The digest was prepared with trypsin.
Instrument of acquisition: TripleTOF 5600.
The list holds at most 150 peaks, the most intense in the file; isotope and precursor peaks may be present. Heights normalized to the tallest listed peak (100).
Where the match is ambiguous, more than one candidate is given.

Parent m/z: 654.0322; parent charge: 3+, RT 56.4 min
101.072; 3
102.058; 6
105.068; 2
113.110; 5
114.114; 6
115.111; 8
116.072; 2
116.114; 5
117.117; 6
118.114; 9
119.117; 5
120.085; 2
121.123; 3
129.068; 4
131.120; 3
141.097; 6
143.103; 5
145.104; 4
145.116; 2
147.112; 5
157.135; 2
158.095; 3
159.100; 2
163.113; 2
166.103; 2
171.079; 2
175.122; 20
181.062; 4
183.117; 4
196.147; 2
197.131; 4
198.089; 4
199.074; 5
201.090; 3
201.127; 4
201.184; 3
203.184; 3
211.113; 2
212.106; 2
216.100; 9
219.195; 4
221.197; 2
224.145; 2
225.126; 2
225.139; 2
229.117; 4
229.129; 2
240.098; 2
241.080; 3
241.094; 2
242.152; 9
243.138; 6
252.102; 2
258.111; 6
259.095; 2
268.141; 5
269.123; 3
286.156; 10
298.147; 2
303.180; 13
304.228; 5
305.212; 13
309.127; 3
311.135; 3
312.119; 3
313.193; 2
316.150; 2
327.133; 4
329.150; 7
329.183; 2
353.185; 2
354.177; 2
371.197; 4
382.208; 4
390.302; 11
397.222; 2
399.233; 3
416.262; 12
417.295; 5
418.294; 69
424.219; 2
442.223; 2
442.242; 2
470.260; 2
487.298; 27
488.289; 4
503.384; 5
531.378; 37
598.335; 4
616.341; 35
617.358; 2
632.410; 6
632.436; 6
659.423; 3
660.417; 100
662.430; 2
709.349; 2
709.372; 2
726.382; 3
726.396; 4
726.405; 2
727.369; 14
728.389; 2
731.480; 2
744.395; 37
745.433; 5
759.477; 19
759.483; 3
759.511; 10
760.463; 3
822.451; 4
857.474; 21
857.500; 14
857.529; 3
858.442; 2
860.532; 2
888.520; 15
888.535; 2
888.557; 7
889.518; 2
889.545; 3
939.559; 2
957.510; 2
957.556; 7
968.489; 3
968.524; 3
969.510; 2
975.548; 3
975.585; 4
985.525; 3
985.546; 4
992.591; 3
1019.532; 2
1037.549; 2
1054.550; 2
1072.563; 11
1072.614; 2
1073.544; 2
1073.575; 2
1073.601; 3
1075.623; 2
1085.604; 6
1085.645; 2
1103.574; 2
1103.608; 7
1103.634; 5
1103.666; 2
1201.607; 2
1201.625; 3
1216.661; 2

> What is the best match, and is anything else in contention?
[iTRAQ8plex]-ILEVESQLQEALQR
Confidence: 99%

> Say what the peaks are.
113.11 -> tag reporter; 114.11 -> tag reporter; 115.11 -> tag reporter; 116.11 -> tag reporter; 117.12 -> tag reporter; 118.11 -> tag reporter; 119.12 -> tag reporter; 121.12 -> tag reporter; 158.10 -> y1-NH3; 175.12 -> y1; 229.12 -> int(EV); 286.16 -> y2-NH3; 303.18 -> y2; 305.21 -> cleaved tag; 316.15 -> int(VES); 329.18 -> int(SQL); 390.30 -> a1; 399.23 -> y3-NH3; 416.26 -> y3; 418.29 -> b1; 487.30 -> y4; 503.38 -> a2; 531.38 -> b2; 598.34 -> y5-H2O; 616.34 -> y5; 632.44 -> a3; 660.42 -> b3; 726.40 -> y6-H2O; 727.37 -> y6-NH3; 744.40 -> y6; 759.48 -> b4; 857.47 -> y7; 860.53 -> a5; 888.52 -> b5; 889.52 -> b5 M+1; 957.56 -> b6-H2O; 968.52 -> y8-NH3; 975.55 -> b6; 985.55 -> y8; 1054.55 -> y9-H2O; 1072.56 -> y9; 1073.58 -> y9 M+1; 1075.62 -> a7; 1085.60 -> b7-H2O; 1103.63 -> b7; 1201.63 -> y10